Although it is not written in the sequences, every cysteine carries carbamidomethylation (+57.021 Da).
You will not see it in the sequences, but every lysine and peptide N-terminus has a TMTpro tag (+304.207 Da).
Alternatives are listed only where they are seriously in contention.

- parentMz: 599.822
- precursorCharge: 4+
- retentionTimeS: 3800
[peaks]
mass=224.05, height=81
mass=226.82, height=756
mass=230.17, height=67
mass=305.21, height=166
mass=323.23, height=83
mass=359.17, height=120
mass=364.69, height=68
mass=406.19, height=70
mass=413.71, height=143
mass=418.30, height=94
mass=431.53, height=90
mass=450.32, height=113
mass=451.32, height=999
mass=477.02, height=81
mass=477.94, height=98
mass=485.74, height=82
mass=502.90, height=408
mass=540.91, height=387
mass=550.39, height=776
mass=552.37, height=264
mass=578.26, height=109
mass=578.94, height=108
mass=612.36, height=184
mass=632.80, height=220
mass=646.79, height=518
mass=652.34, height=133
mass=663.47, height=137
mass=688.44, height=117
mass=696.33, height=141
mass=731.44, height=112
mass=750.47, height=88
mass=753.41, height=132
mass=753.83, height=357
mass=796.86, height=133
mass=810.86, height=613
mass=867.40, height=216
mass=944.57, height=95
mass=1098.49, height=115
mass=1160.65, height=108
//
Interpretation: FEGCYHGHVDNLLVK, very strong, 99%
Mods: only the fixed ones; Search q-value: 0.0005; Source protein: Glutamate-1-semialdehyde 2,1-aminomutase (hemL, Q6MHT9); Position in protein: 140-154; Taxon: Bdellovibrio bacteriovorus; Precursor neutral mass: 2395.259 Da
Fragment assignments: 451.32 [y1] | 550.39 [y2] | 663.47 [y3] | 1098.49 [b6] | 578.26 [b7²⁺] | 646.79 [b8²⁺] | 431.53 [b8³⁺] | 696.33 [b9²⁺] | 753.83 [b10²⁺] | 502.90 [b10³⁺] | 810.86 [b11²⁺] | 540.91 [b11³⁺] | 867.40 [b12²⁺] | 305.21 [tag ion]

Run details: The origin of the sample is Bdellovibrio bacteriovorus HD100. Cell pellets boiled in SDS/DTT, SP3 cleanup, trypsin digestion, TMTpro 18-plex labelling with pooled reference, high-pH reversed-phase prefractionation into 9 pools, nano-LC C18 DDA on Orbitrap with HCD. Conditions of this sample: strain: HD100 and K-12 MG1655; material: cell pellet; genotype: wild type; medium: Ca/HEPES buffer. enzyme=trypsin. Instrument of acquisition: Orbitrap Fusion Lumos.